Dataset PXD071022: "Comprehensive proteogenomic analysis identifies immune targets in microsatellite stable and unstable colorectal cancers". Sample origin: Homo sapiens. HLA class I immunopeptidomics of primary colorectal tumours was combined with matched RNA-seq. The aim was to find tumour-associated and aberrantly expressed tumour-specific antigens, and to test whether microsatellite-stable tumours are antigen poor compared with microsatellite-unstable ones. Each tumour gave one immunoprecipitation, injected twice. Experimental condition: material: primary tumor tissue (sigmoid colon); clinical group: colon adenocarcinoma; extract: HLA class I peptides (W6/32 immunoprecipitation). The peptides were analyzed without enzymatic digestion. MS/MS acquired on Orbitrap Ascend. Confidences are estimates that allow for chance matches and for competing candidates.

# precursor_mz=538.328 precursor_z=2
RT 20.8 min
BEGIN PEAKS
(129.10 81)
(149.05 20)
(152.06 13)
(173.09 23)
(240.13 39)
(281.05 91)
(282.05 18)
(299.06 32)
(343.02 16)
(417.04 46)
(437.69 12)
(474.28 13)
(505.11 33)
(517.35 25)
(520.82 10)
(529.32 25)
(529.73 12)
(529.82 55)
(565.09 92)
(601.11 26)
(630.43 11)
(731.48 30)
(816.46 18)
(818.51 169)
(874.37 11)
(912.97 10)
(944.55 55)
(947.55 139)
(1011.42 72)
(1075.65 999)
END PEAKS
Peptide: KESTITRKL
Probability correct: 0.99
Other contenders: none found
Mods: none | Monoisotopic mass: 1074.6397 Da | Cleavages seen: 7 of 8 | Measured neutral mass: 1074.641 Da | Stretches of unproven order: T6-R7
Fragment assignments: 1075.65 [p]; 818.51 [y7]; 947.55 [y8]; 944.55 [b8]; 529.82 [p-17(2+)]; 240.13 [b2-18]; 731.48 [y6]; 517.35 [y4]; 529.32 [p-18(2+)]; 816.46 [b7]; 474.28 [y8(2+)]; 630.43 [y5]